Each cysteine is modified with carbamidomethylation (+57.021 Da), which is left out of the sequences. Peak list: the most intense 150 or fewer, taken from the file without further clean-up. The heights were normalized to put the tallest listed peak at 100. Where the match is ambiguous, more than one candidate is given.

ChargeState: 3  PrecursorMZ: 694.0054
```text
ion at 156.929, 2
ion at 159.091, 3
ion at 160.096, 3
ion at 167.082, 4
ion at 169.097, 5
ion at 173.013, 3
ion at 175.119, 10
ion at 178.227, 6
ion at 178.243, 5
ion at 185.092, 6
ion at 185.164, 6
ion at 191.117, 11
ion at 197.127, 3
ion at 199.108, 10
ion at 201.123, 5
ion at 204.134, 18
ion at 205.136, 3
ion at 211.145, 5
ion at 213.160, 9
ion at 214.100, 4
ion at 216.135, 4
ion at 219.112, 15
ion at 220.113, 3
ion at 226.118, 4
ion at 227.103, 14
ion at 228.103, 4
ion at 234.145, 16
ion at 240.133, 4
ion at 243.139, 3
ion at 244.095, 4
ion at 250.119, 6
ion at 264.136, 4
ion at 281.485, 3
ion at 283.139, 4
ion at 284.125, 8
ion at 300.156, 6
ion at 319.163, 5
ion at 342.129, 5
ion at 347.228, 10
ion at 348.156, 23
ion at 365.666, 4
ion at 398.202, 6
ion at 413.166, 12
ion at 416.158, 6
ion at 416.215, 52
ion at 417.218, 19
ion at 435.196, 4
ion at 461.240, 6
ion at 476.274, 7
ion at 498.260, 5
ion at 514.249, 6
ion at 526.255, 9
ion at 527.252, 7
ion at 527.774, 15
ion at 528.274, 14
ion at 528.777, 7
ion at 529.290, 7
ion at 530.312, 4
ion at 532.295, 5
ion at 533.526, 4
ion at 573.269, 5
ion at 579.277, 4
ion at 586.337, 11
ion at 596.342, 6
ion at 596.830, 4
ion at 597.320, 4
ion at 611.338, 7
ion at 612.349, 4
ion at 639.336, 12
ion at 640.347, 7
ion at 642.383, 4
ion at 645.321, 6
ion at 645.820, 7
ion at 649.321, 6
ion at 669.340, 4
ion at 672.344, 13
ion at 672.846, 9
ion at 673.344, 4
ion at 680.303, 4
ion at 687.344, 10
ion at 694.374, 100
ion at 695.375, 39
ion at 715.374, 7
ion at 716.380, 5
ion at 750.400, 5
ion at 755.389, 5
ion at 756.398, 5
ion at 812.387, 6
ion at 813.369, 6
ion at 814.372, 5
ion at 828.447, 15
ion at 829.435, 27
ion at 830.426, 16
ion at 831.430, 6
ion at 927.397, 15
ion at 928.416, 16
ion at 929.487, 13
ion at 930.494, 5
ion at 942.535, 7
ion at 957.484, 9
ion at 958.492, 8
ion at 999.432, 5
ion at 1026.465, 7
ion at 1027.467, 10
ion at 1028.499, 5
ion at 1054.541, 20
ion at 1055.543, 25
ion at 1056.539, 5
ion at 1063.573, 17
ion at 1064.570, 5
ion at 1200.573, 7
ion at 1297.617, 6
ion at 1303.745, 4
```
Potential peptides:
1. KQFS[Phospho]LENVPEGELLPDGK | 0.99
Mods: phosphorylation on S4; Elemental formula: C89H143N22O33P; Mass error: +0.9 ppm; Intensity explained: 32%; Cleavages seen: 10 of 17; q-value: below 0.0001; Source protein: NEDD4-binding protein 1 (N4bp1, Q6A037); Order not fixed by the main ion series: K1-S4, L5-N7, G11-E12, G17-K18
Interpreted peaks: y4 at 416.215 | y10 isotope at 1055.543 | y10 at 1054.541 | y4 isotope at 417.218 | y2 at 204.134 | b7 at 927.397 | y8 at 828.447 | y10²⁺ at 527.774 | y10²⁺ isotope at 528.274 | int(PEGELL) at 639.336 | int(PEGE) at 413.166 | b5-H3PO4 at 586.337 | y9 at 957.484 | y9 isotope at 958.492 | int(PEG) at 284.125 | b6-H3PO4 at 715.374 | b8 at 1026.465 | y5 at 529.290 | y10²⁺ 2nd isotope at 528.777 | y4-H2O at 398.202 | int(GEL) at 300.156 | y10 2nd isotope at 1056.539 | y14²⁺ at 755.389 | y3 at 319.163 | b6-H3PO4 isotope at 716.380 | b2-NH3 at 240.133 | y6 at 642.383 | y2 isotope at 205.136

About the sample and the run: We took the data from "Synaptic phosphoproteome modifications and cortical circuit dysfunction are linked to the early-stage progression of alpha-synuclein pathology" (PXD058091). This sample is of Mus musculus origin. Cleavage enzyme: trypsin. Fragment spectra were generated by HCD and measured on Orbitrap Fusion Lumos.